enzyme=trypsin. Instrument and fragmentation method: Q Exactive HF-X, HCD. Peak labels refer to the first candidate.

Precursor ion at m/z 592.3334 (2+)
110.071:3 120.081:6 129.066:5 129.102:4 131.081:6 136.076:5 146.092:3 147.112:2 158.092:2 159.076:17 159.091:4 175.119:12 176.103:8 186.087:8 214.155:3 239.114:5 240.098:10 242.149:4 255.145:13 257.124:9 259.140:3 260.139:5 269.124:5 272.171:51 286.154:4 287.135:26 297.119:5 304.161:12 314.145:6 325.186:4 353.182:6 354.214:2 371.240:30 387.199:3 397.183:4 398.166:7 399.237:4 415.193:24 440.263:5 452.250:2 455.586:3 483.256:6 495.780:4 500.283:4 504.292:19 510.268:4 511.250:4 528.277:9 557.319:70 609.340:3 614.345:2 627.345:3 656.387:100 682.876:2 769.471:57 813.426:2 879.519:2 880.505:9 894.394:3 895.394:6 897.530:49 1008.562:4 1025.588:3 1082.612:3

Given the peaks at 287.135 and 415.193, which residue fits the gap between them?
It works out to 128.058, which fits glutamine (Q) (residue mass 128.059).

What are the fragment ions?
175.12	y1 +R
272.17	y2 +P
371.24	y3 +V
557.32	y4 +W
656.39	y5 +V
769.47	y6 +I
897.53	y7 +Q
1025.59	y8 +Q
1082.61	y9 +G
159.08	b2 +TG
287.14	b3 +Q
415.19	b4 +Q
528.28	b5 +I
627.35	b6 +V
813.43	b7 +W
158.09	y1-NH3
255.15	y2-NH3
354.21	y3-NH3
880.51	y7-NH3
1008.56	y8-NH3
269.12	b3-H2O
397.18	b4-H2O
398.17	b4-NH3
510.27	b5-H2O
511.25	b5-NH3
609.34	b6-H2O
131.08	a2
259.14	a3
387.20	a4
500.28	a5
186.09	int(GQ)
214.16	int(QI-CO)
242.15	int(QI)
257.12	int(QQ)
286.15	int(VW)
314.15	int(GQQ)
399.24	int(IVW)
159.09	Imm-W

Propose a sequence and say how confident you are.
TGQQIVWVPR
Match confidence: 99%

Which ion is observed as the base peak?
The peak at m/z 656.387 comes from y5, that is, the last 5 residues (VWVPR), charge 1+.

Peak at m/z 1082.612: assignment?
m/z 1082.612 = y9; the last 9 residues (GQQIVWVPR), charge 1+.